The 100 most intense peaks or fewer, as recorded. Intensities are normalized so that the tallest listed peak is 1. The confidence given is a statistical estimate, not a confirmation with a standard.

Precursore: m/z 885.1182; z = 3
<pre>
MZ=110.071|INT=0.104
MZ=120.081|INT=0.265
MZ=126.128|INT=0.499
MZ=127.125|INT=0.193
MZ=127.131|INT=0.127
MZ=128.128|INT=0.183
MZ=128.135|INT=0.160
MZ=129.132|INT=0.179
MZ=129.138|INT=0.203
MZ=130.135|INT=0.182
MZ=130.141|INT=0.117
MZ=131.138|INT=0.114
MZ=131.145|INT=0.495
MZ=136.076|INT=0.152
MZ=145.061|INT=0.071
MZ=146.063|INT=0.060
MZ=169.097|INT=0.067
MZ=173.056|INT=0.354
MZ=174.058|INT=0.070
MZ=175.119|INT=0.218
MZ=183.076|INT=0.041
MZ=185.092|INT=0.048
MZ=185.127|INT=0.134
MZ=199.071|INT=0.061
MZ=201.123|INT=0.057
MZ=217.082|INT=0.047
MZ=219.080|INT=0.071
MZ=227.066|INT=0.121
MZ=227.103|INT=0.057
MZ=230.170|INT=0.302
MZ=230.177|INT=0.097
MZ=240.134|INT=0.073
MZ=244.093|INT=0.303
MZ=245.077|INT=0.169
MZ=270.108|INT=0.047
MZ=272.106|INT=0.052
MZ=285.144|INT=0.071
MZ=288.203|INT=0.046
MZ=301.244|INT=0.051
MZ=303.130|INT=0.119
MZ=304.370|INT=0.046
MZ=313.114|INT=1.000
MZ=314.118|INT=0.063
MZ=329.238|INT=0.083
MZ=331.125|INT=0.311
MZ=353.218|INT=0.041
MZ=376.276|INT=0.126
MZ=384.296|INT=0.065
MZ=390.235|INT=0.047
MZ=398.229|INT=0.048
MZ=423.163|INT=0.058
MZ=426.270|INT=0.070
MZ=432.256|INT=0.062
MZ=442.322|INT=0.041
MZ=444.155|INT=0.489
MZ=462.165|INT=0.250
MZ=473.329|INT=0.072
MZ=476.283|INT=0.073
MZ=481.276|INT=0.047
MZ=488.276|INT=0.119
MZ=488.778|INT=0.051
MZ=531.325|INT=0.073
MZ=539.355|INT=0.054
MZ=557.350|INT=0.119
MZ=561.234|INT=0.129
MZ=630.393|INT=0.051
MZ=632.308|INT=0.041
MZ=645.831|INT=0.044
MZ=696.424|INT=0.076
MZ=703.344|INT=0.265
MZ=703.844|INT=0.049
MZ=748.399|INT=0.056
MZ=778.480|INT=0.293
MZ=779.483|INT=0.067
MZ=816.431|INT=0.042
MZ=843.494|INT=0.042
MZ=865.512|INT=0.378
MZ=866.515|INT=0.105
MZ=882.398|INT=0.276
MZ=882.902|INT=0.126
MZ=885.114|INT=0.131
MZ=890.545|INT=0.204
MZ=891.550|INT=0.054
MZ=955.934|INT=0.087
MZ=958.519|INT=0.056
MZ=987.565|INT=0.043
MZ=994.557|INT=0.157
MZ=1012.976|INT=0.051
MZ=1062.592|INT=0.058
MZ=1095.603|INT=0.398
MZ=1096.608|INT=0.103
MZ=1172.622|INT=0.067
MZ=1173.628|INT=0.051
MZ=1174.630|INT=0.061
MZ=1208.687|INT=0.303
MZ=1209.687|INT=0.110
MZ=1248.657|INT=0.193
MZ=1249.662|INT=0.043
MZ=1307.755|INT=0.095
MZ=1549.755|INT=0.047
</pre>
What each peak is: F immonium = 120.08; reporter = 126.13; reporter = 127.13; reporter = 127.13; reporter = 128.13; reporter = 128.14; reporter = 129.13; reporter = 129.14; reporter = 130.14; reporter = 130.14; reporter = 131.14; reporter = 131.15; y1 = 175.12; intact tag = 230.17; internal-GEG = 244.09; y2 = 288.20; a1 = 301.24; b1 = 329.24; y4 = 432.26; b2 = 442.32; b6^2 = 488.28; b6^2 isotope = 488.78; y5 = 531.33; b3 = 557.35; y6 = 630.39; b9^2 = 645.83; b4-NH3 = 696.42; b10^2 = 703.34; b10^2 isotope = 703.84; b5-NH3 = 843.49; b14^2 = 882.40; b14^2 isotope = 882.90; prec^3 = 885.11; y8 = 890.55; y8 isotope = 891.55; b15^2 = 955.93; b6-NH3 = 958.52; y9-H2O = 987.57; y10 = 1062.59; y12 = 1248.66; y12 isotope = 1249.66; y15 = 1549.76
Rank 1: [TMT6plex]-VIDRFDEGEDGEGDFLVVGSIR [99%]
Mods: a TMT 6/10/11-plex tag on the N-terminus; Precursor mass error: +3.5 ppm; Bonds covered: 15 of 21; Order not shown by the fragments: R4-D6, G8-E9, G11-E12, G13-D14, G19-S20

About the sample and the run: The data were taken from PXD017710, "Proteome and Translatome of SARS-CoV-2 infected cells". organism=Homo sapiens. Sample conditions: run type: fraction series; material: cells; fraction: 2. Digestion: trypsin. Instrument used: Q Exactive HF. Fragmentation used: HCD.